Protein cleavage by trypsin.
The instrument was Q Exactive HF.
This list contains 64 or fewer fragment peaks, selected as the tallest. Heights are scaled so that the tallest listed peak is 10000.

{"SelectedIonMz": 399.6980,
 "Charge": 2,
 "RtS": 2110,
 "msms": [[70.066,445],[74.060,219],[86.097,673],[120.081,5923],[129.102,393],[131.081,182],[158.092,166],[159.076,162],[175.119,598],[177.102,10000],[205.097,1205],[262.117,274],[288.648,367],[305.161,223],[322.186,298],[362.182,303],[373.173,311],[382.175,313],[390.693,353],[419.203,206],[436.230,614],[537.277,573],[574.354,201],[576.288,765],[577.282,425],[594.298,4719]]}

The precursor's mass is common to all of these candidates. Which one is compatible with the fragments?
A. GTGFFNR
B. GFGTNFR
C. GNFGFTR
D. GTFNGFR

Selected: B, GFGTNFR. b and y ions that find a matching peak: 3 for A, 7 for B, 1 for C and 3 for D.

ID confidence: 0.99
Fragment annotation:
175.119 y1
322.186 y2
436.230 y3
537.277 y4
594.298 y5
205.097 b2
262.117 b3
158.092 y1-17
305.161 y2-17
419.203 y3-17
576.288 y5-18
288.648 y5-18^2+
362.182 y6-18^2+
177.102 a2
390.693 parent-18^2+
131.081 int. GT-28
159.076 int. GT
74.060 imm. T
120.081 imm. F